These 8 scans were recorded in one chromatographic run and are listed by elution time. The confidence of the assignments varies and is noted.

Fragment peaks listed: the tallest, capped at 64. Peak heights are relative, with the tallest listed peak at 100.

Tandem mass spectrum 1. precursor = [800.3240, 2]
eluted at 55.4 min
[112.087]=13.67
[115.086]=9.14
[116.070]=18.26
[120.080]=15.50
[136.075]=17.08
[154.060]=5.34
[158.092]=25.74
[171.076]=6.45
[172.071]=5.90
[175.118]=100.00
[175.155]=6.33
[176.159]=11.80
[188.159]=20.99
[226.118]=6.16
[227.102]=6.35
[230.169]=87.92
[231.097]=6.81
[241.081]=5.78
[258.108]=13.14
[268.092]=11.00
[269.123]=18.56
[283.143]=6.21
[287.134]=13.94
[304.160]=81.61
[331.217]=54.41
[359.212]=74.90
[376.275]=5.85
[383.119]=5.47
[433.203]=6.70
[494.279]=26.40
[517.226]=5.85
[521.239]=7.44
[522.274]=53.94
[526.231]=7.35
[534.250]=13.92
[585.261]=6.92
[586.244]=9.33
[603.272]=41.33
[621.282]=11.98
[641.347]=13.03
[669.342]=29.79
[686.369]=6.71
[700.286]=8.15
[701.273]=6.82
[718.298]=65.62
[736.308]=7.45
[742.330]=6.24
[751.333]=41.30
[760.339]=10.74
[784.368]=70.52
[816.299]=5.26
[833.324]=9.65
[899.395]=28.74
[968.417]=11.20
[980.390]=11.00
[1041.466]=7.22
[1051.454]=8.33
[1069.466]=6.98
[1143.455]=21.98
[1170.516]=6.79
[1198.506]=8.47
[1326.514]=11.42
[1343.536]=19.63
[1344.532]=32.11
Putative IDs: {"(tmt)-EYFDDS(ph)TEER": "98%"}
Monoisotopic mass: 1598.6341 Da; Error: -0.4 ppm; Share of listed intensity explained: 74%; Source protein: Serum response factor-binding protein 1 (SRFBP1, Q8NEF9); Precursor neutral mass: 1598.633 Da
Ions assigned: 112.09 -> imm(R-NH3), 120.08 -> imm(F), 136.08 -> imm(Y), 158.09 -> y1-NH3, 175.12 -> y1, 230.17 -> whole tag, 231.10 -> internal TE, 287.13 -> y2-NH3, 304.16 -> y2, 331.22 -> a1, 359.21 -> b1, 433.20 -> y3, 494.28 -> a2, 517.23 -> y4-NH3, 522.27 -> b2, 534.25 -> y4, 603.27 -> y5-H3PO4, 641.35 -> a3, 669.34 -> b3, 718.30 -> y6-H3PO4, 751.33 -> precursor-H3PO4++, 784.37 -> b4, 833.32 -> y7-H3PO4, 899.40 -> b5, 968.42 -> b6-H3PO4, 980.39 -> y8-H3PO4, 1069.47 -> b7-H3PO4, 1143.46 -> y9-H3PO4, 1198.51 -> b8-H3PO4

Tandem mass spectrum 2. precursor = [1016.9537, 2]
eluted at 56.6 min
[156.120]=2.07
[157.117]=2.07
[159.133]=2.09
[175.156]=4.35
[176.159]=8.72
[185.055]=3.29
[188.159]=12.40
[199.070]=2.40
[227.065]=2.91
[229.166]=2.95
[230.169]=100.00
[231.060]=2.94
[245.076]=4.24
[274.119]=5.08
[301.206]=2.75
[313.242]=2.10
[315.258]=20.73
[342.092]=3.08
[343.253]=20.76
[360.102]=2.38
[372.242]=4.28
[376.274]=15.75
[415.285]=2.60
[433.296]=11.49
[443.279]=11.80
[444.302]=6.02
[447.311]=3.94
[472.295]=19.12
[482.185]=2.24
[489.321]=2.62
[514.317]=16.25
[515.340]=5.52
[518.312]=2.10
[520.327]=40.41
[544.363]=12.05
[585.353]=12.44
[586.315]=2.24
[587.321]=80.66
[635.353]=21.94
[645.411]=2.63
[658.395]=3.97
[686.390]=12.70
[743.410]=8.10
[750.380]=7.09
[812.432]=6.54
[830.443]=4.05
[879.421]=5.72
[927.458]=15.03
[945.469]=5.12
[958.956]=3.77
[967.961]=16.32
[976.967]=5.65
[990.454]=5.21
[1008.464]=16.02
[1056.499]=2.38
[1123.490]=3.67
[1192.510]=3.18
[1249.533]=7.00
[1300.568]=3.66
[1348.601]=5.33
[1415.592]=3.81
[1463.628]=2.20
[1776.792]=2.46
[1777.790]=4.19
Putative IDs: {"(tmt)-IEDVGS(ph)DEEDDSGK(tmt)": "99%"}
Monoisotopic mass: 2031.8927 Da; Error: +0.1 ppm; Share of listed intensity explained: 76%; Precursor neutral mass: 2031.893 Da
Ions assigned: 227.07 -> internal ED-H2O, 230.17 -> whole tag, 231.06 -> internal DD, 245.08 -> internal ED, 315.26 -> a1, 342.09 -> internal EDD-H2O, 343.25 -> b1, 360.10 -> internal EDD, 376.27 -> y1, 415.29 -> y2-H2O, 433.30 -> y2, 444.30 -> a2, 472.30 -> b2, 520.33 -> y3, 587.32 -> b3, 635.35 -> y4, 658.40 -> a4, 686.39 -> b4, 743.41 -> b5, 750.38 -> y5, 812.43 -> b6-H3PO4, 879.42 -> y6, 927.46 -> b7-H3PO4, 967.96 -> precursor-H3PO4++, 990.45 -> y7-H2O, 1008.46 -> y7, 1056.50 -> b8-H3PO4, 1123.49 -> y8, 1192.51 -> y9-H3PO4, 1249.53 -> y10-H3PO4, 1300.57 -> b10-H3PO4, 1348.60 -> y11-H3PO4, 1415.59 -> b11-H3PO4, 1463.63 -> y12-H3PO4

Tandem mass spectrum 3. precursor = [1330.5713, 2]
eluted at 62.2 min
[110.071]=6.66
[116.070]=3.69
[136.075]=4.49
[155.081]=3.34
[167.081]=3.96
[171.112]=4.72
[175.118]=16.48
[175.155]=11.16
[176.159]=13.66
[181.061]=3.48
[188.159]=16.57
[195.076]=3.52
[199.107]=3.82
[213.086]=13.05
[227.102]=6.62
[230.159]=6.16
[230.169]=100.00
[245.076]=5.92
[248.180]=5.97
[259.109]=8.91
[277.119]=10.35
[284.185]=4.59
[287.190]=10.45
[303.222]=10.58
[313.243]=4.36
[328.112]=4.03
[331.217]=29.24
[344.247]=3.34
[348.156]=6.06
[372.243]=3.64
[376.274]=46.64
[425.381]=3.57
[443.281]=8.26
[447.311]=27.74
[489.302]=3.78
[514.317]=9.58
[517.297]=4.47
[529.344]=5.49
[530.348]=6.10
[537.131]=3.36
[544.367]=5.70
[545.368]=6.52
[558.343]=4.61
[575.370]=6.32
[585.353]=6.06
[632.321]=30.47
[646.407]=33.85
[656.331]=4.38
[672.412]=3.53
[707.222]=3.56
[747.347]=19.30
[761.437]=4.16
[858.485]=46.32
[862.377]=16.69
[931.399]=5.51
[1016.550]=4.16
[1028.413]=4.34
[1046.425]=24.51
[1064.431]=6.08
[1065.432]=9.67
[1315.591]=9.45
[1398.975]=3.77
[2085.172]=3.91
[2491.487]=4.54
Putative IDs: {"(tmt)-TWDDDSDPES(ph)ETDPDAQAK(tmt)": "50%", "(tmt)-TWDDDSDPESET(ph)DPDAQAK(tmt)": "40%", "(tmt)-TWDDDS(ph)DPESETDPDAQAK(tmt)": "10%"}
Too few site-determining ions to place the modification firmly.
Source protein: F-box/WD repeat-containing protein 9 (FBXW9, Q5XUX1); Precursor neutral mass: 2659.128 Da
Ions assigned, taking the likeliest candidate: 199.11 -> internal PE-CO, 213.09 -> internal DP, 227.10 -> internal PE, 230.17 -> whole tag, 303.22 -> a1, 328.11 -> internal DPD, 331.22 -> b1, 376.27 -> y1, 447.31 -> y2, 489.30 -> a2, 517.30 -> b2, 558.34 -> y3-NH3, 575.37 -> y3, 632.32 -> b3, 646.41 -> y4, 747.35 -> b4, 761.44 -> y5, 858.49 -> y6, 862.38 -> b5, 931.40 -> b6-H2O, 1046.43 -> b7-H2O, 1064.43 -> b7

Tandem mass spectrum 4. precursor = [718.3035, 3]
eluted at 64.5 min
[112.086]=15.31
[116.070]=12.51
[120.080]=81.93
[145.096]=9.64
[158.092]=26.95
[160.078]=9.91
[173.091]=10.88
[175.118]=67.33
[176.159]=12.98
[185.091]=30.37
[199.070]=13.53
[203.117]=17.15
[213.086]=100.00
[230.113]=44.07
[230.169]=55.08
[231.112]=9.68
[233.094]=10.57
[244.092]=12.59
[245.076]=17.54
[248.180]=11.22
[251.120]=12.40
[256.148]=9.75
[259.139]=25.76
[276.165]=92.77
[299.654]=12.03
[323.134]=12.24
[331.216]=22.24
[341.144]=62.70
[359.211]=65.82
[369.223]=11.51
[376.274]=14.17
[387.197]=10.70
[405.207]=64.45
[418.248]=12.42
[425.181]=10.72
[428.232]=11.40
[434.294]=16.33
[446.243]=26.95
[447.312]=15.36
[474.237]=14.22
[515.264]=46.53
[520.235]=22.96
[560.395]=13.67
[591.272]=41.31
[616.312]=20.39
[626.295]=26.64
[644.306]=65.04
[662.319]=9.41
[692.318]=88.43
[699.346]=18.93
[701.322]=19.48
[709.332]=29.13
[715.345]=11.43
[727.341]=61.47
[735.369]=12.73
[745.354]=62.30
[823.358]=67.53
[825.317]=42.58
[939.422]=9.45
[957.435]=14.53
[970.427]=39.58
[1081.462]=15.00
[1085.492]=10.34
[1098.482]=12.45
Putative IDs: {"(tmt)-ESSET(ph)PDQFMTADETR": "65%", "(tmt)-ESS(ph)ETPDQFMTADETR": "30%"}
Too few site-determining ions to place the modification firmly.
Source protein: CD44 antigen (CD44, P16070); Precursor neutral mass: 2151.889 Da
Ions assigned, taking the likeliest candidate: 112.09 -> imm(R-NH3), 120.08 -> imm(F), 145.10 -> internal TA-CO, 158.09 -> y1-NH3, 173.09 -> internal TA, 175.12 -> y1, 185.09 -> internal PD-CO, 213.09 -> internal PD, 230.17 -> whole tag, 233.09 -> internal MT, 244.09 -> internal DQ, 245.08 -> internal DE, 259.14 -> y2-NH3, 276.17 -> y2, 331.22 -> a1, 341.14 -> internal PDQ, 359.21 -> b1, 387.20 -> y3-H2O, 405.21 -> y3, 418.25 -> a2, 428.23 -> b2-H2O, 446.24 -> b2, 515.26 -> b3-H2O, 520.24 -> y4, 591.27 -> y5, 644.31 -> b4-H2O, 662.32 -> b4, 692.32 -> y6, 745.35 -> b5-H3PO4, 823.36 -> y7, 825.32 -> b5-H2O, 957.44 -> b7-H3PO4, 970.43 -> y8, 1081.46 -> y9-NH3, 1085.49 -> b8-H3PO4, 1098.48 -> y9

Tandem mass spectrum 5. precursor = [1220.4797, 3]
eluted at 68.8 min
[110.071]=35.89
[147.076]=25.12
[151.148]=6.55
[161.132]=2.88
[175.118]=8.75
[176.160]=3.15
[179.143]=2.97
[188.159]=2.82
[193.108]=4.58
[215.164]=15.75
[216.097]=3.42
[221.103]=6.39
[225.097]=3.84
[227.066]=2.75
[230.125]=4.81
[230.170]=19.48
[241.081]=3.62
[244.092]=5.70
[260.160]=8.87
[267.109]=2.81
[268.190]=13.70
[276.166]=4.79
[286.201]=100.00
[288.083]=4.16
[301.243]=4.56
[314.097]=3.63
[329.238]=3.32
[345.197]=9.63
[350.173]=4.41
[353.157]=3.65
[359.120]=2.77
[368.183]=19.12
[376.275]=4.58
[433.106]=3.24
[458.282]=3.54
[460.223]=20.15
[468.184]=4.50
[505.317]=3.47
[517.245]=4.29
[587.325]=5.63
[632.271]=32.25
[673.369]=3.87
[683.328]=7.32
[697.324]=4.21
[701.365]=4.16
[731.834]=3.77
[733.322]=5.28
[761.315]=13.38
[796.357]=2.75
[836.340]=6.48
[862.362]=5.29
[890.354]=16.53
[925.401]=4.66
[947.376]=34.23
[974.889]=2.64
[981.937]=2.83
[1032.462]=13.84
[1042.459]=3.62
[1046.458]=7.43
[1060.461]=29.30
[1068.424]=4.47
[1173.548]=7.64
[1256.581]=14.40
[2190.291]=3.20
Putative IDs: {"(tmt)-DDGDEEGLLT(ph)HSEEELEHS(ph)QDTDADDGALQ": "40%", "(tmt)-DDGDEEGLLT(ph)HSEEELEHSQDT(ph)DADDGALQ": "25%", "(tmt)-DDGDEEGLLT(ph)HS(ph)EEELEHSQDTDADDGALQ": "15%"}
Too few site-determining ions to place the modification firmly.
Source protein: RNA-binding protein Raly (RALY, Q9UKM9); Precursor neutral mass: 3658.417 Da
Ions assigned, taking the likeliest candidate: 110.07 -> imm(H), 147.08 -> y1, 216.10 -> internal QD-CO, 225.10 -> internal HS, 230.17 -> whole tag, 244.09 -> internal QD, 260.16 -> y2, 267.11 -> internal EH, 288.08 -> internal DGD, 345.20 -> b1, 359.12 -> internal ADDG, 460.22 -> b2, 517.25 -> b3, 632.27 -> b4, 697.32 -> b11-H3PO4++, 733.32 -> a5, 761.32 -> b5, 862.36 -> a6, 890.35 -> b6, 947.38 -> b7, 1032.46 -> a8, 1042.46 -> b8-H2O, 1060.46 -> b8, 1173.55 -> b9, 1256.58 -> b10-H3PO4

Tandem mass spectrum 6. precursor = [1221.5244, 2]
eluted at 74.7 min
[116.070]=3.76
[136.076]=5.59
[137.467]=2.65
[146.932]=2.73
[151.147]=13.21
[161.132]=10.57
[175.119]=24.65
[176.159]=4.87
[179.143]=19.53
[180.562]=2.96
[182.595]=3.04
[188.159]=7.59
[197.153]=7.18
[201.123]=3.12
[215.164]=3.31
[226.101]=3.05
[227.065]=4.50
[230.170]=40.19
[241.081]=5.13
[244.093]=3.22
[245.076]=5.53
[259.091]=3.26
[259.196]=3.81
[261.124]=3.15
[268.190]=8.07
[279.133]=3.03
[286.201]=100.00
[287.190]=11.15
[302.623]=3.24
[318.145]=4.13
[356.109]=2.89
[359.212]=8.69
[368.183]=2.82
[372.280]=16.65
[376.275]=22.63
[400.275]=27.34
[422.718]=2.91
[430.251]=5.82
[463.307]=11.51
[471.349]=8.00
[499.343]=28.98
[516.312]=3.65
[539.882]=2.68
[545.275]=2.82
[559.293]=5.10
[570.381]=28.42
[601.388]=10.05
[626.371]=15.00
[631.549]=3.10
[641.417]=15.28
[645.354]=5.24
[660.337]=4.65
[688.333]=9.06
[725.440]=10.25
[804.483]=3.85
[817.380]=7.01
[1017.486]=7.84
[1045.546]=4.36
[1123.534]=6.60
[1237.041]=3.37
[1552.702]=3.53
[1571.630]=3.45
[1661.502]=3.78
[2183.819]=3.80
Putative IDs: {"(tmt)-GLVAAYS(ph)GDS(ph)DNEEELVER": "98%"}
Monoisotopic mass: 2441.0240 Da; Error: +4.2 ppm; Share of listed intensity explained: 38%; Source protein: RNA-binding protein 5 (RBM5, P52756); Precursor neutral mass: 2441.034 Da
Ions assigned: 136.08 -> imm(Y), 175.12 -> y1, 230.17 -> whole tag, 259.20 -> a1, 287.19 -> b1, 372.28 -> a2, 400.28 -> b2, 471.35 -> a3, 499.34 -> b3, 516.31 -> y4, 570.38 -> b4, 641.42 -> b5, 645.35 -> y5, 804.48 -> b6, 1017.49 -> y8, 1045.55 -> b9-H3PO4

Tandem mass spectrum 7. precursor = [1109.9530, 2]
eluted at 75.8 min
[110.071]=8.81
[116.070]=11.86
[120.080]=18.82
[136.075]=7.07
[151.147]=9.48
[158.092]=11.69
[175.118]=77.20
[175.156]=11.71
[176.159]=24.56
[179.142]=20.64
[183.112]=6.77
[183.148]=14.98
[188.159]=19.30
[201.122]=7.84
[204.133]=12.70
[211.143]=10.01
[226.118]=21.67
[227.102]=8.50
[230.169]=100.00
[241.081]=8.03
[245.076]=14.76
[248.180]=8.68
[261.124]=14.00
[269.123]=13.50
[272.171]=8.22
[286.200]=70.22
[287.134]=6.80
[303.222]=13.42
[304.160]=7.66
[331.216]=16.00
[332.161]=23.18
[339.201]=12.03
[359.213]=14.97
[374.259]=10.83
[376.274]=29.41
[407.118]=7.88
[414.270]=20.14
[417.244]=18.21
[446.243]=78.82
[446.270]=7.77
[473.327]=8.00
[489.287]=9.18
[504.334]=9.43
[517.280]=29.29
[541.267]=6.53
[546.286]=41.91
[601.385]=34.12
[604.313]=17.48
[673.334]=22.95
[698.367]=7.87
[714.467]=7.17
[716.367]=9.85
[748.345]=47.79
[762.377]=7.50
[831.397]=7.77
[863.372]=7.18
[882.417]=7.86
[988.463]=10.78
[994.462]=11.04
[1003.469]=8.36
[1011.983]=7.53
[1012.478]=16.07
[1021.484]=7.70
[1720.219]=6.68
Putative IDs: {"(tmt)-TDASSAS(ph)S(ph)FLDSDELER": "85%", "(tmt)-TDASS(ph)ASS(ph)FLDSDELER": "10%"}
Too few site-determining ions to place the modification firmly.
Monoisotopic mass: 2217.8919 Da; Error: -0.2 ppm; Share of listed intensity explained: 47%; Source protein: RNA-binding protein 39 (RBM39, Q14498); Precursor neutral mass: 2217.891 Da
Ions assigned, taking the likeliest candidate: 120.08 -> imm(F), 158.09 -> y1-NH3, 175.12 -> y1, 230.17 -> whole tag, 287.13 -> y2-NH3, 303.22 -> a1, 304.16 -> y2, 331.22 -> b1, 417.24 -> y3, 446.24 -> b2, 489.29 -> a3, 517.28 -> b3, 546.29 -> y4, 604.31 -> b4, 673.33 -> b5-H2O, 748.35 -> y6, 762.38 -> b6, 831.40 -> b7-H3PO4, 863.37 -> y7

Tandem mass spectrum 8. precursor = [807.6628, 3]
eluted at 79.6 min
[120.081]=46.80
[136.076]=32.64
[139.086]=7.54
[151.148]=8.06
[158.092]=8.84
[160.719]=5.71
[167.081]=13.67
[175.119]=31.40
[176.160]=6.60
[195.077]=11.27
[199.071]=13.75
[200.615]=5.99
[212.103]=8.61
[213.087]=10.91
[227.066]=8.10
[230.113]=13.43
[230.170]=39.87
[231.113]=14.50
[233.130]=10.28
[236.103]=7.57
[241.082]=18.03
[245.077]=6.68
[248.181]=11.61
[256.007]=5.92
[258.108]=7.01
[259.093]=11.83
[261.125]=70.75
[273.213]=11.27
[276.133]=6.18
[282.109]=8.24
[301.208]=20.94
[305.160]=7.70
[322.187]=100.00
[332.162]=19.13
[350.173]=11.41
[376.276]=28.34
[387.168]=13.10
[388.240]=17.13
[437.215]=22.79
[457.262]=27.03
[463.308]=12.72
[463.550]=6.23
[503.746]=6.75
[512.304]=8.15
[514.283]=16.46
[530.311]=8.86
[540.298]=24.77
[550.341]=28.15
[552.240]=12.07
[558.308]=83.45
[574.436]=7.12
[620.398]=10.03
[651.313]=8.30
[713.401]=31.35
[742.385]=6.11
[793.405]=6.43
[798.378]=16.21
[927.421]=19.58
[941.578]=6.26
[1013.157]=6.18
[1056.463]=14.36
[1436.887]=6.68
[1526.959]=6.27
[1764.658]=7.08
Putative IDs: {"(tmt)-ASST(ph)PSSET(ph)QEEFVDDFR": "25%", "(tmt)-ASST(ph)PSS(ph)ETQEEFVDDFR": "25%", "(tmt)-ASS(ph)TPSSET(ph)QEEFVDDFR": "15%", "(tmt)-ASS(ph)TPSS(ph)ETQEEFVDDFR": "15%"}
Too few site-determining ions to place the modification firmly.
Precursor neutral mass: 2419.967 Da
Ions assigned, taking the likeliest candidate: 120.08 -> imm(F), 158.09 -> y1-NH3, 175.12 -> y1, 230.11 -> internal QE-CO, 230.17 -> whole tag, 241.08 -> internal EE-H2O, 258.11 -> internal QE, 259.09 -> internal EE, 273.21 -> a1, 301.21 -> b1, 305.16 -> y2-NH3, 322.19 -> y2, 388.24 -> b2, 437.22 -> y3, 457.26 -> b3-H2O, 552.24 -> y4, 558.31 -> b4-H3PO4, 651.31 -> y5, 798.38 -> y6, 927.42 -> y7

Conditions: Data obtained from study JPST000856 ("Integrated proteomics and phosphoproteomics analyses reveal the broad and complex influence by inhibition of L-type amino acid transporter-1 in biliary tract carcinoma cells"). The sample was prepared from Homo sapiens. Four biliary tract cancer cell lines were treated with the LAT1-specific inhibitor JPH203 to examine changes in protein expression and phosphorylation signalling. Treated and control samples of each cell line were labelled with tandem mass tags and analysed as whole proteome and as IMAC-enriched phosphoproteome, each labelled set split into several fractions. Experimental condition: strain: KKU-100; material: biliary tract cancer cells; extract: IMAC phosphopeptide enrichment. The proteins had been digested by trypsin. The instrument in this experiment was Q Exactive.